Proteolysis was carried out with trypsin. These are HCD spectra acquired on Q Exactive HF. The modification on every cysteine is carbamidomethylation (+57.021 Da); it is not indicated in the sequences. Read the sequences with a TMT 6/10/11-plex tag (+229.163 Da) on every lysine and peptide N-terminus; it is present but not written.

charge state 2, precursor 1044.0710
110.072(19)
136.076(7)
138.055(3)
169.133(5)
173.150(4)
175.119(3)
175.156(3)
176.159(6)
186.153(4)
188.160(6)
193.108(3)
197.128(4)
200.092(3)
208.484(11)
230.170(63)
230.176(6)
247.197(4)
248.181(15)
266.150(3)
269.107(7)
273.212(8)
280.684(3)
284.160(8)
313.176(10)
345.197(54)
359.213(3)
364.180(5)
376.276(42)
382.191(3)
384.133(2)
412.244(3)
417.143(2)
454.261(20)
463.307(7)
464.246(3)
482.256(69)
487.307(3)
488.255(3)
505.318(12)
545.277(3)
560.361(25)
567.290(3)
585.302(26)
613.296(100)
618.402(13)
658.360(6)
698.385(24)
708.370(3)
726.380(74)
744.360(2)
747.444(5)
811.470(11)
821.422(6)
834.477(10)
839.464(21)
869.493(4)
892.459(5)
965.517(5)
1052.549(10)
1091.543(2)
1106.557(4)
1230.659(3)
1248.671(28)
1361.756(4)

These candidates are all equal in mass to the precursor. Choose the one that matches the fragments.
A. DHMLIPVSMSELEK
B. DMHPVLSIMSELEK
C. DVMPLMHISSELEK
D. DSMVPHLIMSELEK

A (DHMLIPVSMSELEK). Count the b and y ions that match: 14 for A, 8 for B, 6 for C and 7 for D.

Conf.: very high, 99%
Fragment ions: 110.072 -> imm H; 169.133 -> int PV-CO; 197.128 -> int PV; 230.170 -> intact tag; 266.150 -> int PVS-H2O; 269.107 -> int HM; 284.160 -> int PVS; 345.197 -> b1; 376.276 -> y1; 382.191 -> int HML; 454.261 -> a2; 464.246 -> b2-H2O; 482.256 -> b2; 487.307 -> y2-H2O; 505.318 -> y2; 585.302 -> a3; 613.296 -> b3; 618.402 -> y3; 698.385 -> a4; 708.370 -> b4-H2O; 726.380 -> b4; 747.444 -> y4; 811.470 -> a5; 834.477 -> y5; 839.464 -> b5; 965.517 -> y6; 1052.549 -> y7; 1230.659 -> y9-H2O; 1248.671 -> y9; 1361.756 -> y10